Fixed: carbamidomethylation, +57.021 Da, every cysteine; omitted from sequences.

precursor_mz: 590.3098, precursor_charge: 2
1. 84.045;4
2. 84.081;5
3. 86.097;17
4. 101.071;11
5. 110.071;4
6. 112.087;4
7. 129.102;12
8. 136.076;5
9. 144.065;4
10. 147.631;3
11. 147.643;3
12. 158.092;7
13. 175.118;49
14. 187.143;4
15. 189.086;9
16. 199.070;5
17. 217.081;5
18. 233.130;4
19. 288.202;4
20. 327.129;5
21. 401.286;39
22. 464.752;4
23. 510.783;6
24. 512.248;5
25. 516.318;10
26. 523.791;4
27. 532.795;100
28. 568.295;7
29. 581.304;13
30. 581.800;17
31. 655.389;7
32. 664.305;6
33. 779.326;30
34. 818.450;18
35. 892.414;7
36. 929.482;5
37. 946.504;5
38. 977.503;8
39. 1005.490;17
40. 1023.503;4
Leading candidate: DTQYRDLLR (99%)
Formula: C50H82N16O17 | Precursor mass error: +0.6 ppm | Matched intensity: 83% | Bonds covered: 6 of 8 | Species: Bacillus atrophaeus | Observed mass: 1178.605 Da | Order not shown by the fragments: Q3-R5
Peaks accounted for: 84.045 [immonium Q-NH3]; 86.097 [immonium L/I]; 101.071 [immonium Q]; 112.087 [immonium R-NH3]; 136.076 [immonium Y]; 158.092 [y1-NH3]; 175.118 [y1]; 189.086 [a2]; 199.070 [b2-H2O]; 217.081 [b2]; 288.202 [y2]; 327.129 [b3-H2O]; 401.286 [y3]; 523.791 [y8-H2O++]; 532.795 [y8++]; 581.304 [p-H2O++]; 581.800 [p-NH3++]; 655.389 [y5-NH3]; 664.305 [b5]; 779.326 [b6]; 818.450 [y6-NH3]; 892.414 [b7]; 946.504 [y7-NH3]; 977.503 [a8]; 1005.490 [b8]

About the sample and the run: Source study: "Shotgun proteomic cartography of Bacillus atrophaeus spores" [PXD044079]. Organism: Bacillus atrophaeus ATCC 9372. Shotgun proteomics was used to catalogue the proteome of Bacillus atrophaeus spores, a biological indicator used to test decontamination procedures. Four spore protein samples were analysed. Recorded for this sample: strain: ATCC 9372; material: spores; extract: SDS-PAGE single band, trypsin digest. Digested with trypsin. Instrument for these spectra: Q Exactive HF.